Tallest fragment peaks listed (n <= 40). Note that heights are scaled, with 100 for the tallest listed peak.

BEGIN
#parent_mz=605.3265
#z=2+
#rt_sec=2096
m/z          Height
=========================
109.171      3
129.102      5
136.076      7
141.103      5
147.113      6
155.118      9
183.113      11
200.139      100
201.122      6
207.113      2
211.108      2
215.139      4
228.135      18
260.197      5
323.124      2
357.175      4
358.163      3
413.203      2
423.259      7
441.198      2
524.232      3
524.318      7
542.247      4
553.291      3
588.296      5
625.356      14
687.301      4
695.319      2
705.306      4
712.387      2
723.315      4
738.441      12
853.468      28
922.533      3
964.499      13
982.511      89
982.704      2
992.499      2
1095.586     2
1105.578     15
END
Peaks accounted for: y1 147.113, y2 260.197, y3 423.259, y5 625.356, y6 738.441, y7 853.468, y8 982.511, y9 1095.586, b2 228.135, b3 357.175, y1-H2O 129.102, y8-H2O 964.499, b2-NH3 211.108, a2 200.139, internal LT 215.139, internal IED 358.163, imm(Y) 136.076
Plausible peptides:
#1 NIEDLTTYLK (prob. 90%)
Precursor error: +7.9 ppm; Protein: Aminoglycoside phosphotransferase (Celly_1374, F0RHT7); Residues: 7-16; Taxon: Cellulophaga lytica; Neutral mass: 1208.638 Da; Termini: one end was not made by the enzyme; Residues whose order the peaks leave open: none

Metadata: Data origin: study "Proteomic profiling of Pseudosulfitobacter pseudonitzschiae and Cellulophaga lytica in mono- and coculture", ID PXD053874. Species listed for the study: Cellulophaga lytica and Pseudosulfitobacter pseudonitzschiae. Conditions of this sample: material: cells from agar colonies; medium: RMAR agar (1.2% agar). The peptides result from digestion with trypsin. Data were collected with HCD fragmentation on Orbitrap Exploris 480.